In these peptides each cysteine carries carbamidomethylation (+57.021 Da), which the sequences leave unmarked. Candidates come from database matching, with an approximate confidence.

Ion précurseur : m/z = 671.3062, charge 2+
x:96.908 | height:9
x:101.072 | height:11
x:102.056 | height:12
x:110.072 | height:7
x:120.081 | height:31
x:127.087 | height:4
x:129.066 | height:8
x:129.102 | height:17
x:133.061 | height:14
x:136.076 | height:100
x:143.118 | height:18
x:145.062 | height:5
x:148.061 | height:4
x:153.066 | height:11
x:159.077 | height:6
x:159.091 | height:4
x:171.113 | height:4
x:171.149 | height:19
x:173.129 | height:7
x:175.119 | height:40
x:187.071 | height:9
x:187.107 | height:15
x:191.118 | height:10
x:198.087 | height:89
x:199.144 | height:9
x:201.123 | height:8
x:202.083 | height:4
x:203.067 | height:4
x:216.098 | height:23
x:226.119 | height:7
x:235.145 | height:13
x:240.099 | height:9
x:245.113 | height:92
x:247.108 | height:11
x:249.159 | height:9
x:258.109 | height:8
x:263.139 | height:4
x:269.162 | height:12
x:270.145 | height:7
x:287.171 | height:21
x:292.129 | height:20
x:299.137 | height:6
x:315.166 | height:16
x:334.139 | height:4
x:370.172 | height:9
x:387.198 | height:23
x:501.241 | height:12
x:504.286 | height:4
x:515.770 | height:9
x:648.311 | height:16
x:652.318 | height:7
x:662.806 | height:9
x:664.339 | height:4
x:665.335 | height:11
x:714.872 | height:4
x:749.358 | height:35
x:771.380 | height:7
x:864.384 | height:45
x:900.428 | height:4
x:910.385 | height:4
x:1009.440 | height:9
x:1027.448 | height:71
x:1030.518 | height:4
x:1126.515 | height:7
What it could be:
* GSAVYDTFNPDR 99%
Modified residues: none | Molecular formula: C58H84N16O21 | Mass error: -1.4 ppm | Explained intensity: 58% | Bonds covered: 9 of 11 | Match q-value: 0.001 | Protein: UDP-glucose 6-dehydrogenase (NIES30_19955, A0A1U7J103) | Location: 176-187
Peak assignments:
| m/z | ion |
|---|---|
| 120.081 | imm F |
| 136.076 | imm Y |
| 143.118 | internal AV-CO |
| 145.062 | b2 |
| 159.077 | internal SA |
| 171.113 | internal AV |
| 175.119 | y1 |
| 198.087 | b3-H2O |
| 216.098 | b3 |
| 235.145 | internal VY-CO |
| 263.139 | internal VY |
| 287.171 | a4 |
| 315.166 | b4 |
| 370.172 | y3-NH3 |
| 387.198 | y3 |
| 501.241 | y4 |
| 648.311 | y5 |
| 749.358 | y6 |
| 864.384 | y7 |
| 1009.440 | y8-H2O |
| 1027.448 | y8 |
| 1126.515 | y9 |

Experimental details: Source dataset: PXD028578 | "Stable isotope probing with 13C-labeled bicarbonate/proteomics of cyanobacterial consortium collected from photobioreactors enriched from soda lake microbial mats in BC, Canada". Organism(s): Phormidium sp. OSCR. The sample: material: cell pellet; treatment: 13C-bicarbonate (2% 13C); setting: stirred photobioreactor, 16:8 h light:dark. The proteins were cleaved with trypsin. Instrument: Q Exactive; fragmentation: HCD.